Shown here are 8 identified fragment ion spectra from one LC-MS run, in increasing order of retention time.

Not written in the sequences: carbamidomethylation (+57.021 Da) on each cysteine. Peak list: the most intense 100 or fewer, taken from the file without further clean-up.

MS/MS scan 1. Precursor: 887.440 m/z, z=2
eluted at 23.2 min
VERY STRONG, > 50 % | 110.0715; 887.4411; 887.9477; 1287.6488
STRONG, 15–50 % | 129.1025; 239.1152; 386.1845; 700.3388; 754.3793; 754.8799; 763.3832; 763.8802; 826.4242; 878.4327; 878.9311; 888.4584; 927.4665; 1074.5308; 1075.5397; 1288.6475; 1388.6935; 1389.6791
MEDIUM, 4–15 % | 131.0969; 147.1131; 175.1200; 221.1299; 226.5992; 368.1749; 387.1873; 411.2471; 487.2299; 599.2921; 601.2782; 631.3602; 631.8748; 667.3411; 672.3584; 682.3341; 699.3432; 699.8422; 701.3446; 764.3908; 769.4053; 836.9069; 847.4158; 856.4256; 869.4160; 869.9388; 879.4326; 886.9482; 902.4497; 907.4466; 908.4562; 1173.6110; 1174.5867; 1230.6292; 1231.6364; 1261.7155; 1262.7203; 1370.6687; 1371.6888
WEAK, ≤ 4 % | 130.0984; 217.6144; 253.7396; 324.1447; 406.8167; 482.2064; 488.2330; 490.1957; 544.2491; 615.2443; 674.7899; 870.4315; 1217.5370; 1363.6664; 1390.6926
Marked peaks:
- immonium H, 110.0715
- y1, 175.1200
- a2, 221.1299
- HT internal, 239.1152
- b3-H2O, 368.1749
- b3, 386.1845
- b3 isotope, 387.1873
- y3, 411.2471
- b4, 487.2299
- b4 isotope, 488.2330
- b5, 544.2491
- b6, 601.2782
- b7-H2O, 682.3341
- b7, 700.3388
- b7 isotope, 701.3446
- y15-H2O²⁺, 754.3793
- y15-H2O²⁺ isotope, 754.8799
- y15²⁺, 763.3832
- y15²⁺ isotope, 763.8802
- y7, 769.4053
- y8, 826.4242
- y16²⁺, 836.9069
- b8, 847.4158
- precursor-H2O²⁺, 878.4327
- precursor-H2O²⁺ isotope, 878.9311
- precursor-H2O²⁺ 2nd isotope, 879.4326
- precursor²⁺, 887.4411
- precursor²⁺ isotope, 887.9477
- y9, 927.4665
- y10, 1074.5308
- y10 isotope, 1075.5397
- y11, 1173.6110
- y12, 1230.6292
- y12 isotope, 1231.6364
- y13, 1287.6488
- y13 isotope, 1288.6475
- y14-H2O, 1370.6687
- y14-NH3, 1371.6888
- y14, 1388.6935
Best hit: TFHTGGVFTGGTAEHVR
Estimated confidence: near certain
Mods: none | Formula: C78H116N24O24 | Explained intensity: 78% | Protein: DNA-directed RNA polymerase subunit beta'' (rpoC2, P56764) | Residues: 339-355 | Precursor neutral mass: 1772.865 Da | Residues the ladder does not order: G11-E14, H15-V16

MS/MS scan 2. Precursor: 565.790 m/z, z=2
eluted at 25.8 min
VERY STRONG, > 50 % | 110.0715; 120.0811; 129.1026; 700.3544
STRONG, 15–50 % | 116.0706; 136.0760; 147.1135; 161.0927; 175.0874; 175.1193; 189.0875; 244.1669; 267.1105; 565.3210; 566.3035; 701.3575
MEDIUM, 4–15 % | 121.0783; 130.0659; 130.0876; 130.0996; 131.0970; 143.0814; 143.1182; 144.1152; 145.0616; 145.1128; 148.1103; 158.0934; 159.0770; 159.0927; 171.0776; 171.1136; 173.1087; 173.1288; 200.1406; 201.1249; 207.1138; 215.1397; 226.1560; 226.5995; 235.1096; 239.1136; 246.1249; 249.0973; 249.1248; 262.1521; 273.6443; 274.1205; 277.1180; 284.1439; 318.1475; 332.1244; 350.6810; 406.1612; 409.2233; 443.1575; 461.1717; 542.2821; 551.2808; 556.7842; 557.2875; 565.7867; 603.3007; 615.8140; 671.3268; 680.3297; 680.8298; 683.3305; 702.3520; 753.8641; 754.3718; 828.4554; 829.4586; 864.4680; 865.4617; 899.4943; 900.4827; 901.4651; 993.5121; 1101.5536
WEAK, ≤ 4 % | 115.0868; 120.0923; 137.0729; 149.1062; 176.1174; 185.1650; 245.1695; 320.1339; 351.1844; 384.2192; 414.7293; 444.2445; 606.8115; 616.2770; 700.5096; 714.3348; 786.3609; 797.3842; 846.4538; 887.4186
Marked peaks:
- immonium H, 110.0715
- immonium F, 120.0811
- y1-H2O, 129.1026
- y1-NH3, 130.0876
- y1, 147.1135
- y2-H2O, 226.1560
- a2, 239.1136
- y2, 244.1669
- y2 isotope, 245.1695
- b2-H2O, 249.0973
- b2, 267.1105
- b3-H2O, 320.1339
- precursor-H2O²⁺, 556.7842
- precursor-H2O²⁺ isotope, 557.2875
- precursor²⁺, 565.7867
- b7, 786.3609
- y8-H2O, 846.4538
- y8, 864.4680
- b8, 887.4186
- y9, 993.5121
Best hit: HEAFMLGTPK
Estimated confidence: near certain
Mods: none | Formula: C51H79N13O14S | Explained intensity: 35% | Precursor neutral mass: 1129.565 Da | Residues the ladder does not order: A3-G7

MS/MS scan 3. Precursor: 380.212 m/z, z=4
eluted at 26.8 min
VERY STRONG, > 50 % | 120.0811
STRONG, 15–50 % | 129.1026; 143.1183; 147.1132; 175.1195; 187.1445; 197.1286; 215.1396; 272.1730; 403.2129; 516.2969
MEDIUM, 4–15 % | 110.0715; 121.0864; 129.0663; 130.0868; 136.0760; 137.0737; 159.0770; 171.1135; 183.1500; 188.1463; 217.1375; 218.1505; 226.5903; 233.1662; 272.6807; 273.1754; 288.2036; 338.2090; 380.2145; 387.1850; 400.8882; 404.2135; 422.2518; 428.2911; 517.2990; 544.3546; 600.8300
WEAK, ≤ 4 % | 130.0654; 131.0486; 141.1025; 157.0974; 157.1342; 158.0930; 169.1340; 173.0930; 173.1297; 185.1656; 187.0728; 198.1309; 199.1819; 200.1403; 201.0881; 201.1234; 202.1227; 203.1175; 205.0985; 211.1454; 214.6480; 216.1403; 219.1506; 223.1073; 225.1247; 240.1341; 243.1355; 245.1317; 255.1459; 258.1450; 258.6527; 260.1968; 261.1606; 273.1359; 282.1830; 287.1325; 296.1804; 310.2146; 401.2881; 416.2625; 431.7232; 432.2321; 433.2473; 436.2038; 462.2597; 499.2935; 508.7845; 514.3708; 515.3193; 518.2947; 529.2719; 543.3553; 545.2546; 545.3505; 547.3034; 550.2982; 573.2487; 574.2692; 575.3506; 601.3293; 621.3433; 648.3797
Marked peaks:
- immonium H, 110.0715
- immonium F, 120.0811
- y1-H2O, 129.1026
- y1-NH3, 130.0868
- y1, 147.1132
- y2-H2O, 200.1403
- y2-NH3, 201.1234
- b2, 205.0985
- y4²⁺, 214.6480
- y2, 218.1505
- PIA internal, 282.1830
- precursor⁴⁺, 380.2145
- y11³⁺, 400.8882
- y4, 428.2911
- y9²⁺, 508.7845
- y5, 515.3193
- y11²⁺, 600.8300
- y11²⁺ isotope, 601.3293
Best hit: FGLPSHNHLSPIAK
Estimated confidence: near certain
Mods: none | Formula: C70H108N20O18 | Explained intensity: 32% | Precursor neutral mass: 1516.819 Da | Residues the ladder does not order: F1-G2, P4-S5, H6-L9, P11-I12

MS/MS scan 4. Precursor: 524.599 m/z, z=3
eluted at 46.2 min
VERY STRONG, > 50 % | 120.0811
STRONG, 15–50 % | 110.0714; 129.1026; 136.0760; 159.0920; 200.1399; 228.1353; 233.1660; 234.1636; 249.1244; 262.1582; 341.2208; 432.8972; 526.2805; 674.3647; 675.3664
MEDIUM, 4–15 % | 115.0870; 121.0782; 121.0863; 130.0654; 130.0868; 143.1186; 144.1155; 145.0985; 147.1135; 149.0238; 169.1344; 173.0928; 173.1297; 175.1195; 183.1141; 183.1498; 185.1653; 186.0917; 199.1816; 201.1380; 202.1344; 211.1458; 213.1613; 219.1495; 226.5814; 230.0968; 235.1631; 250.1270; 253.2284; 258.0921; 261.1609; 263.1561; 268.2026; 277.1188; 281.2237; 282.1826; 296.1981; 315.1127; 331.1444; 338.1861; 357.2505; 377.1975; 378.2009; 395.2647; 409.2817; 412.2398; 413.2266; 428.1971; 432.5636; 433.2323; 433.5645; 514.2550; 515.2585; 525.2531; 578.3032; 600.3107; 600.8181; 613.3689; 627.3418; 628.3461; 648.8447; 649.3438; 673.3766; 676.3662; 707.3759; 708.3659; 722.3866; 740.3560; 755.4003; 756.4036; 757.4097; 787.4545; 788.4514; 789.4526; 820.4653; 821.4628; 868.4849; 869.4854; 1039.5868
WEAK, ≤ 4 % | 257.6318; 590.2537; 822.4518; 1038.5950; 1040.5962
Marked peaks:
- immonium H, 110.0714
- immonium F, 120.0811
- immonium F isotope, 121.0863
- y1, 175.1195
- a2, 249.1244
- a2 isotope, 250.1270
- y4²⁺, 257.6318
- b2, 277.1188
- PCG internal, 315.1127
- CGL internal, 331.1444
- y3, 377.1975
- PCGL internal, 428.1971
- y11³⁺, 432.5636
- y4, 514.2550
- y4 isotope, 515.2585
- y5, 627.3418
- y5 isotope, 628.3461
- y6, 755.4003
- y7, 868.4849
- y7 isotope, 869.4854
- y9, 1038.5950
Best hit: FEPCGLIQLHAMR
Estimated confidence: near certain
Mods: only the fixed ones | Formula: C69H110N20O18S2 | Explained intensity: 26% | Precursor neutral mass: 1570.775 Da | Residues the ladder does not order: F1-E2, P3-C4, G5-L6, A11-M12

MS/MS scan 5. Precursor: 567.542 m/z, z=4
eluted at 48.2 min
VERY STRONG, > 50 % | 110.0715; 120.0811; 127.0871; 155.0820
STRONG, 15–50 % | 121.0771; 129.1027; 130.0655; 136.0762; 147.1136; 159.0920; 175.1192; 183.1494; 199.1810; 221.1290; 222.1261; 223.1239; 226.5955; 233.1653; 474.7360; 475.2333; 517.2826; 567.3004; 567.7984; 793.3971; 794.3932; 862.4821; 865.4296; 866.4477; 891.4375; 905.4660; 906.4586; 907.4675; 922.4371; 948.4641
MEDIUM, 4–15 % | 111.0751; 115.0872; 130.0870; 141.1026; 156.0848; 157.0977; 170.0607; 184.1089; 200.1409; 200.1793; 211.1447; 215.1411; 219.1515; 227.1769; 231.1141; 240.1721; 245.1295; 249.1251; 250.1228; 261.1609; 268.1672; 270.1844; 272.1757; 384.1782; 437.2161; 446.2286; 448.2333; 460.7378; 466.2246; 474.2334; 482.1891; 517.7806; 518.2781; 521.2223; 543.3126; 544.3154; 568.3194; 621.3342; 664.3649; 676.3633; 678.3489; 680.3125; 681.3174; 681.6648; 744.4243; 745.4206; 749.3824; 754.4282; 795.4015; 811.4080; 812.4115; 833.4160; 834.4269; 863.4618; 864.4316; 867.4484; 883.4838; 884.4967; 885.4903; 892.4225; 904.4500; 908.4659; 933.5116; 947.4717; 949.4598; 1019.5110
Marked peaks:
- immonium H, 110.0715
- immonium H isotope, 111.0751
- immonium F, 120.0811
- y1, 175.1192
- a2, 199.1810
- b2, 227.1769
- y17⁴⁺, 474.2334
- y5, 621.3342
- y6, 749.3824
- y7, 862.4821
- y8, 933.5116
- y17²⁺, 947.4717
Best hit: LLFIANHCGGNHALQFDALR
Estimated confidence: very likely
Mods: only the fixed ones | Formula: C101H155N31O27S | Explained intensity: 20% | Protein: COP9 signalosome complex subunit 1 (CSN1, P45432) | Residues: 52-71 | Precursor neutral mass: 2266.139 Da | Residues the ladder does not order: I4-H12, F16-L19

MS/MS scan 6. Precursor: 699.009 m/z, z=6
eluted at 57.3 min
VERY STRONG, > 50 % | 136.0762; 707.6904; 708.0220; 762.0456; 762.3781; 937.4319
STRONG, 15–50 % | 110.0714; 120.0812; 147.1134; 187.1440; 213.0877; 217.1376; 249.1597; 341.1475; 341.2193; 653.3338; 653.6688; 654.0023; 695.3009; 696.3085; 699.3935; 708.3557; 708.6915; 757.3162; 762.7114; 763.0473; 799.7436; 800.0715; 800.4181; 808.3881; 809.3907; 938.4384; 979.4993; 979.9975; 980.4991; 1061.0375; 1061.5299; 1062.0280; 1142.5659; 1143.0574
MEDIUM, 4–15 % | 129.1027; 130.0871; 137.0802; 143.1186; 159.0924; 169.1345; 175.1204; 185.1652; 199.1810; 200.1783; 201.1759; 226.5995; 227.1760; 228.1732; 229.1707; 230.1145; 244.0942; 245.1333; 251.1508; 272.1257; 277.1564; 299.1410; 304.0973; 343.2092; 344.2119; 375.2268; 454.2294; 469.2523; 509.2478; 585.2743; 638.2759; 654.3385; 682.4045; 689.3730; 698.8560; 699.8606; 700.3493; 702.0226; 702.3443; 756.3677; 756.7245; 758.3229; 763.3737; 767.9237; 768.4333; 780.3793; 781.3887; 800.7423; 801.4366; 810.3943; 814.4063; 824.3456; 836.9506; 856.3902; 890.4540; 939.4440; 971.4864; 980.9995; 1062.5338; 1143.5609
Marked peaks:
- immonium H, 110.0714
- y1-H2O, 129.1027
- y1-NH3, 130.0871
- immonium Y, 136.0762
- immonium Y isotope, 137.0802
- y1, 147.1134
- PD internal, 213.0877
- LM-CO internal, 217.1376
- DQ internal, 244.0942
- LM internal, 245.1333
- LY-CO internal, 249.1597
- b2, 251.1508
- GDV internal, 272.1257
- LY internal, 277.1564
- MGD internal, 304.0973
- PDQ internal, 341.1475
- VQL internal, 341.2193
- y3, 375.2268
- PDQL internal, 454.2294
- y8²⁺, 469.2523
- PDQLM internal, 585.2743
- b5, 638.2759
- y18³⁺, 653.3338
- y18³⁺ isotope, 653.6688
- y18³⁺ 2nd isotope, 654.0023
- y18³⁺ 3rd isotope, 654.3385
- b6, 695.3009
- b6 isotope, 696.3085
- y19³⁺, 707.6904
- y19³⁺ isotope, 708.0220
- y19³⁺ 2nd isotope, 708.3557
- y19³⁺ 3rd isotope, 708.6915
- y20³⁺, 762.0456
- y20³⁺ isotope, 762.3781
- y20³⁺ 2nd isotope, 762.7114
- y20³⁺ 3rd isotope, 763.0473
- y14²⁺, 767.9237
- y21³⁺, 799.7436
- y21³⁺ isotope, 800.0715
- y7, 800.4181
- b7, 808.3881
- b7 isotope, 809.3907
- b7 2nd isotope, 810.3943
- b8, 937.4319
- b8 isotope, 938.4384
- b8 2nd isotope, 939.4440
- y26³⁺, 971.4864
- y18²⁺, 979.4993
- y18²⁺ isotope, 979.9975
- y18²⁺ 2nd isotope, 980.4991
- y18²⁺ 3rd isotope, 980.9995
- y19²⁺, 1061.0375
- y19²⁺ isotope, 1061.5299
- y19²⁺ 2nd isotope, 1062.0280
- y19²⁺ 3rd isotope, 1062.5338
- y20²⁺, 1142.5659
Best hit: IHEEEGIEPDQLMGDVLYYGDNHSAVVQLHGRPDVEK
Estimated confidence: near certain
Mods: none | Formula: C182H278N50O62S | Explained intensity: 73% | Precursor neutral mass: 4188.010 Da | Residues the ladder does not order: I1-H2, P9-Q11, L12-V16, G20-H23, S24-L29, G31-D34, V35-E36

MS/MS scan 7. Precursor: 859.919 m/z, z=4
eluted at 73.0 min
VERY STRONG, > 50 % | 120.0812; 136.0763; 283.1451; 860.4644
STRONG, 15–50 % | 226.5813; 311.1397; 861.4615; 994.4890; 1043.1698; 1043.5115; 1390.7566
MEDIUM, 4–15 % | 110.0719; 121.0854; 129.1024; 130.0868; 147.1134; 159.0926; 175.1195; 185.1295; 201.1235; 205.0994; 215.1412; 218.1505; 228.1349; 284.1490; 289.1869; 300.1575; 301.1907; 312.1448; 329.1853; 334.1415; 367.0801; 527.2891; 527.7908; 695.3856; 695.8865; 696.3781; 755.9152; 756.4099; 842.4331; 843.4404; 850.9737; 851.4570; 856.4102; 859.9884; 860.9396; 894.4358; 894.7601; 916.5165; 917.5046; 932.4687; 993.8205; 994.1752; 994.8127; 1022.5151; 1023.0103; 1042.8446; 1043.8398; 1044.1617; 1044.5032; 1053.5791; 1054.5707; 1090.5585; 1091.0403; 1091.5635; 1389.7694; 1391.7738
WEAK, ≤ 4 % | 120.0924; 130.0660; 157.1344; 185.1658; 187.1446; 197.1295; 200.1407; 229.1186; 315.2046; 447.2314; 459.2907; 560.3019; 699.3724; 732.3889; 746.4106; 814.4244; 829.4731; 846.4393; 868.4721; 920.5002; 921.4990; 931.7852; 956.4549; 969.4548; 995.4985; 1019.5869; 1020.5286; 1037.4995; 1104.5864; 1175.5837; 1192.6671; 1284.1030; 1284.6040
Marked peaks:
- immonium H, 110.0719
- immonium F, 120.0812
- immonium F isotope, 121.0854
- y1-H2O, 129.1024
- y1-NH3, 130.0868
- immonium Y, 136.0763
- y1, 147.1134
- AL-CO internal, 157.1344
- AL internal, 185.1295
- y2-H2O, 200.1407
- y2-NH3, 201.1235
- FG internal, 205.0994
- y2, 218.1505
- DI internal, 229.1186
- a2, 283.1451
- a2 isotope, 284.1490
- y3, 289.1869
- GEL internal, 300.1575
- b2, 311.1397
- b2 isotope, 312.1448
- SGLA internal, 329.1853
- FGE internal, 334.1415
- y5, 459.2907
- y11²⁺, 527.2891
- y11²⁺ isotope, 527.7908
- y14²⁺, 699.3724
- y15²⁺, 755.9152
- y15²⁺ isotope, 756.4099
- y9, 829.4731
- y24³⁺, 856.4102
- y10, 916.5165
- y26³⁺, 931.7852
- y28³⁺, 993.8205
- y29³⁺, 1042.8446
- y29³⁺ isotope, 1043.1698
- y29³⁺ 2nd isotope, 1043.5115
- y29³⁺ 3rd isotope, 1043.8398
- y11, 1053.5791
- y21²⁺, 1090.5585
- y24²⁺, 1284.1030
- y24²⁺ isotope, 1284.6040
Best hit: FYFGELLEEEHGCTVDICALHSGLAEVAAAK
Estimated confidence: very likely
Mods: only the fixed ones | Formula: C152H230N38O49S2 | Explained intensity: 51% | Precursor neutral mass: 3435.647 Da | Residues the ladder does not order: F1-Y2, G4-E5, H11-D16, C18-L20, G23-E26, V27-A28

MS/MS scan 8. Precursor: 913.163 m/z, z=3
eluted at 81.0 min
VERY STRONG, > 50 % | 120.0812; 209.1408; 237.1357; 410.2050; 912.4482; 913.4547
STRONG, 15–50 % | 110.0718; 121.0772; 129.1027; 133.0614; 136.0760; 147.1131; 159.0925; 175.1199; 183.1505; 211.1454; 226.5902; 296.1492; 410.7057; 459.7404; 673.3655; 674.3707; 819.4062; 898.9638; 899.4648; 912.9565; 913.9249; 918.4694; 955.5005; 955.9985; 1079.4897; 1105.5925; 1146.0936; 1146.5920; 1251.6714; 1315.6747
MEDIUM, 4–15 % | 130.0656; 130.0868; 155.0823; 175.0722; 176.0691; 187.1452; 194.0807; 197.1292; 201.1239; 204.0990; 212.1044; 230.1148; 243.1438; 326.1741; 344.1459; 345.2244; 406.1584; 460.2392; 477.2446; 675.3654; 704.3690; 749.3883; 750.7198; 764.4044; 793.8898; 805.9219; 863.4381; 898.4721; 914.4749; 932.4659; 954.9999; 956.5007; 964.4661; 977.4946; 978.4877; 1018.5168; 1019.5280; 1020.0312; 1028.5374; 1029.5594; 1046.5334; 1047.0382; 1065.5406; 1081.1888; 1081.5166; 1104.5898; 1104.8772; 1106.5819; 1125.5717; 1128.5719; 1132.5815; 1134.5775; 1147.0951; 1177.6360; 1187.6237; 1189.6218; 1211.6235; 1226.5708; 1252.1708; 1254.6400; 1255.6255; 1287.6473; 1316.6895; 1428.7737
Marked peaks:
- immonium H, 110.0718
- immonium F, 120.0812
- immonium Y, 136.0760
- y1, 175.1199
- a2, 209.1408
- b2, 237.1357
- y3, 345.2244
- y6, 674.3707
- y14²⁺, 764.4044
- y20²⁺, 1146.0936
- y20²⁺ isotope, 1146.5920
- y20²⁺ 2nd isotope, 1147.0951
- y10, 1187.6237
- y12, 1315.6747
- y12 isotope, 1316.6895
- y13, 1428.7737
Best hit: HVPIPIDFYQVLGAQTHFLTDGIR
Estimated confidence: very likely
Mods: none | Formula: C128H193N33O34 | Explained intensity: 27% | Precursor neutral mass: 2736.467 Da | Residues the ladder does not order: H1-V2, P3-I4, P5-Q10, G13-A14, Q15-F18, L19-D21, G22-I23

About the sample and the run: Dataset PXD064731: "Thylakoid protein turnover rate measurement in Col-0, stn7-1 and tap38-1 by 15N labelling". Sample source (organism): Arabidopsis thaliana. Sample details: strain: Col-0; genotype: wild type; treatment: 15N metabolic labelling. Proteins were digested with trypsin. Setup: Orbitrap Exploris 240, HCD.